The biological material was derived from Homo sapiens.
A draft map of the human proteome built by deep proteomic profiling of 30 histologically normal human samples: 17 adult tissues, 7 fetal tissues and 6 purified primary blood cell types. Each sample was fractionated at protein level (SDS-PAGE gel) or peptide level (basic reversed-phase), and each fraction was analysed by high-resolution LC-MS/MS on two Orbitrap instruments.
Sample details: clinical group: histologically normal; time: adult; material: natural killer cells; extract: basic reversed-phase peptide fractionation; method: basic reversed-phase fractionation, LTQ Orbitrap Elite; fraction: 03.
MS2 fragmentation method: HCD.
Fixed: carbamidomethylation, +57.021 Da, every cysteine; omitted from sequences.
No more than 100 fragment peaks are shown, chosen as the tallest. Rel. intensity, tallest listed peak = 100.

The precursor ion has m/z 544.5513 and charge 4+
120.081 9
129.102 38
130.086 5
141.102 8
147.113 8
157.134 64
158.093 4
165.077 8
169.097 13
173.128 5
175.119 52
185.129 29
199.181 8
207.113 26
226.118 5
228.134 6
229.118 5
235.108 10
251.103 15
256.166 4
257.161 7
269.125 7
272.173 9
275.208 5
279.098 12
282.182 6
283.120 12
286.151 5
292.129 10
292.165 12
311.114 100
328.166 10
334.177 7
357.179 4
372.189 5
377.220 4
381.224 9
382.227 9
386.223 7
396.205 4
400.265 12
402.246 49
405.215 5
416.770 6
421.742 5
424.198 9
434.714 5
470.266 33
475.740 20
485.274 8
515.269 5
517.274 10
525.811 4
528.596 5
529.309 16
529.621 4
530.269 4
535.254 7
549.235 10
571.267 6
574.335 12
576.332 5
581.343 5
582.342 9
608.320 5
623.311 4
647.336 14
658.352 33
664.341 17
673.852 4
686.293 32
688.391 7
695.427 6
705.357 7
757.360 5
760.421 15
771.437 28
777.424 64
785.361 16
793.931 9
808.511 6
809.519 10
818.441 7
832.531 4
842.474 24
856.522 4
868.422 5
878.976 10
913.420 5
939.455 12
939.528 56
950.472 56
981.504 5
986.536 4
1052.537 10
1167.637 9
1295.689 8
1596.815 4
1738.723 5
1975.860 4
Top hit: ALAYGIYKQDLPALEEKPR
Probability: 0.99
Runners-up: none close
PTMs: none
Formula: C100H159N25O29
Explained intensity: 35%
Source protein: Heat shock 70 kDa protein 4 (HSPA4, P34932)
Location: 178-196
Organism: Homo sapiens
Measured neutral mass: 2174.176 Da
Residues the ladder does not order: A1-L2, G5-I6, Y7-K8, D10-L11
Peaks accounted for: 157.134 is a(2); 158.093 is y(1)-NH3; 175.119 is y(1); 185.129 is b(2); 256.166 is b(3); 272.173 is y(2); 282.182 is LPA internal; 292.129 is AYG internal; 334.177 is YGI internal; 357.179 is QDL internal; 372.189 is KQD internal; 377.220 is y(6)-H2O++; 386.223 is y(6)++; 400.265 is y(3); 405.215 is LAYG internal; 421.742 is y(7)++; 470.266 is y(8)++; 485.274 is KQDL internal; 529.309 is y(4); 529.621 is y(13)+++; 535.254 is YKQD internal; 658.352 is y(5); 771.437 is y(6); 793.931 is y(13)++; 842.474 is y(7); 878.976 is y(15)++; 939.528 is y(8); 1167.637 is y(10); 1295.689 is y(11)